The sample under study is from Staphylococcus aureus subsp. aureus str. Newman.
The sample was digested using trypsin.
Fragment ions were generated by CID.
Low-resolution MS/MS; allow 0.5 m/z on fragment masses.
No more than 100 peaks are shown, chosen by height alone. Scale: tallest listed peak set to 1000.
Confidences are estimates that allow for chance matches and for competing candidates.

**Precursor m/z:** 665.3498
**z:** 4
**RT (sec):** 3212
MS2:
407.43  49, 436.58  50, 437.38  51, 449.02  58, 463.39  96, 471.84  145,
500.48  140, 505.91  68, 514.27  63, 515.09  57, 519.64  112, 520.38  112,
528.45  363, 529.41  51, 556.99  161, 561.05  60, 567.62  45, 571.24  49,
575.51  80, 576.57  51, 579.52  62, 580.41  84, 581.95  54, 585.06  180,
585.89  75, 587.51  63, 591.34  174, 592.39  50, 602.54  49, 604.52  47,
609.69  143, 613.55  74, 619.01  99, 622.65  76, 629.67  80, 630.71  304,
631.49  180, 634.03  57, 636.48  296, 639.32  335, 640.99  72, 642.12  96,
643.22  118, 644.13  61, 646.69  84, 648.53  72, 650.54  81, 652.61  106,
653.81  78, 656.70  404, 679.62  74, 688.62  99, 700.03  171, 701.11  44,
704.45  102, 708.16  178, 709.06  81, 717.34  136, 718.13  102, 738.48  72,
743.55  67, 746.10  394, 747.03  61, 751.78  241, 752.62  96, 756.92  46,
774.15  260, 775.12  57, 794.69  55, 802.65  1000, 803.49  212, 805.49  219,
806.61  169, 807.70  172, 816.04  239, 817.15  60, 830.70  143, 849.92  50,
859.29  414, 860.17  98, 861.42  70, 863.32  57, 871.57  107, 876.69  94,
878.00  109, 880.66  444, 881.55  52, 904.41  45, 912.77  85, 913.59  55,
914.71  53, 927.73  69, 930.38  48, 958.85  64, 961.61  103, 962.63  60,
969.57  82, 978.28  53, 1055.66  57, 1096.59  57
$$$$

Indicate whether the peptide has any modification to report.
Yes, it carries carbamidomethylation on K14.

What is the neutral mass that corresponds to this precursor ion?
Neutral mass: 2657.370 Da; formula: (m/z − 1.00728) × 4.

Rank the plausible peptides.
SNKHIYAQIIDDNK[+57.0215]GVTLAQASSK, high

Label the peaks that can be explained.
520.38 → y5
591.34 → y6 +A
704.45 → y7 +L
805.49 → y8 +T
904.41 → y9 +V
961.61 → y10 +G
630.71 → y12++ +NK[+57.0215]
688.62 → y13++ +D
746.10 → y14++ +D
802.65 → y15++ +I
859.29 → y16++ +I
639.32 → y18+++ +AQ
1096.59 → y20++ +IY
580.41 → b5
471.84 → b8++ +YAQ
1055.66 → b9 +I
528.45 → b9++
585.06 → b10++ +I
700.03 → b12++ +DD
878.00 → b15++ +NK[+57.0215]G
592.39 → y6 iso1
962.63 → y10 iso1